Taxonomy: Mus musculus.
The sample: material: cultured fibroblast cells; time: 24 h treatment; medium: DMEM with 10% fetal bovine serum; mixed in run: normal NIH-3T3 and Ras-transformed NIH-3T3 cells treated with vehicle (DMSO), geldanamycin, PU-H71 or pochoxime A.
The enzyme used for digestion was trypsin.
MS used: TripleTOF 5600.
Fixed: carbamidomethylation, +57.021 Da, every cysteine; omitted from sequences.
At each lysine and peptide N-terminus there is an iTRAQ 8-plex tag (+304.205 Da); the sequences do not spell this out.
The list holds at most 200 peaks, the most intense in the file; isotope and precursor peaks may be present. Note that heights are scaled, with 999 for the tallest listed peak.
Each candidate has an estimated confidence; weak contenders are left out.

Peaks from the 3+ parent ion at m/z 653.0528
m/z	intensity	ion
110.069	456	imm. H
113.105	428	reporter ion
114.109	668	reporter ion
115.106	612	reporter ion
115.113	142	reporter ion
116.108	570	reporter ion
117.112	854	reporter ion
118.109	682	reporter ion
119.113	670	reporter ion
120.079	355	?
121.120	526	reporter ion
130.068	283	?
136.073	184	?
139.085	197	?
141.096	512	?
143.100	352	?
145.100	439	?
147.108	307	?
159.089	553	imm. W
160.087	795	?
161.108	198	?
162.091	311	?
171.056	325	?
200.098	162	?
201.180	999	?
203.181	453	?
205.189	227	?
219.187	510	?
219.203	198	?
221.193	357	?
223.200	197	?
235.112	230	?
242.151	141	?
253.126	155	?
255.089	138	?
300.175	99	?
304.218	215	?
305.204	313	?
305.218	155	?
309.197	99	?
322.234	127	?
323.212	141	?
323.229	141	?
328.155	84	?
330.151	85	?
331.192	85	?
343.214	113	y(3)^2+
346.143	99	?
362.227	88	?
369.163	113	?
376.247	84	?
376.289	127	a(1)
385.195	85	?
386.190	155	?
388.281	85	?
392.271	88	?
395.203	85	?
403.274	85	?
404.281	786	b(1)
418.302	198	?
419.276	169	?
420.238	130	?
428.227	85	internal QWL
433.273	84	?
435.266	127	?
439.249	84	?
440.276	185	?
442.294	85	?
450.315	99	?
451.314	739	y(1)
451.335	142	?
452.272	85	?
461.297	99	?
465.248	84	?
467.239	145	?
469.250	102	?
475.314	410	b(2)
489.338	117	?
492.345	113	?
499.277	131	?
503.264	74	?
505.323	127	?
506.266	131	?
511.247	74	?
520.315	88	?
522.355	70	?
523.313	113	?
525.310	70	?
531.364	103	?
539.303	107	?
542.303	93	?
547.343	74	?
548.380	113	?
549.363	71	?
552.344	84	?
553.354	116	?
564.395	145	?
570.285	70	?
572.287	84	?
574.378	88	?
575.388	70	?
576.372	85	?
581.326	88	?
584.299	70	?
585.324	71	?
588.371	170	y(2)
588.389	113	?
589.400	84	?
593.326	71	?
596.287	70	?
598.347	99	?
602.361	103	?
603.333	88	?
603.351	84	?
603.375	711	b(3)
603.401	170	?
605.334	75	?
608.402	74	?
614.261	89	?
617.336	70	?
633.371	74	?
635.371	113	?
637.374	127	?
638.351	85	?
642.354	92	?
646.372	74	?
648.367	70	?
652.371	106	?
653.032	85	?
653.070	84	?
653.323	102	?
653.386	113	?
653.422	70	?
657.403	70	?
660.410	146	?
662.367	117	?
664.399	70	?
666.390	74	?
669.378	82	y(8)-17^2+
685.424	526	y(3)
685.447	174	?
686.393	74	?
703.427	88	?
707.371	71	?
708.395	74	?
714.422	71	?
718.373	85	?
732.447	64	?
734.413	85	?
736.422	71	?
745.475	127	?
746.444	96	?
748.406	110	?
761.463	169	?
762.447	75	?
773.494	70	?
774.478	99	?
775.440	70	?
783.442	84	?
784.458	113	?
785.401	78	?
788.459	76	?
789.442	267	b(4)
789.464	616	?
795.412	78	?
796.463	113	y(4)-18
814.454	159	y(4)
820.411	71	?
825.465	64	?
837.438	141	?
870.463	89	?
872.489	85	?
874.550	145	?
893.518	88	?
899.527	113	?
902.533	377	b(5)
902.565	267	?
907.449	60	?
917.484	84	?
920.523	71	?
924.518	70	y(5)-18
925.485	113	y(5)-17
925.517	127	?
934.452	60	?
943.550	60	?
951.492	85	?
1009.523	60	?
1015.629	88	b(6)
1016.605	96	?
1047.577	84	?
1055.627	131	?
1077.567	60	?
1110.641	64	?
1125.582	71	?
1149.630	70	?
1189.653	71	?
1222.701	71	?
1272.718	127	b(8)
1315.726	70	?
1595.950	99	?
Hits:
#1 VAQWLIQEPHK - very high, 99%
Bond coverage: 10 of 10; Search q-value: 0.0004; Protein: Adenosine kinase (Adk, P55264); Neutral mass: 1956.137 Da; Order not fixed by the main ion series: none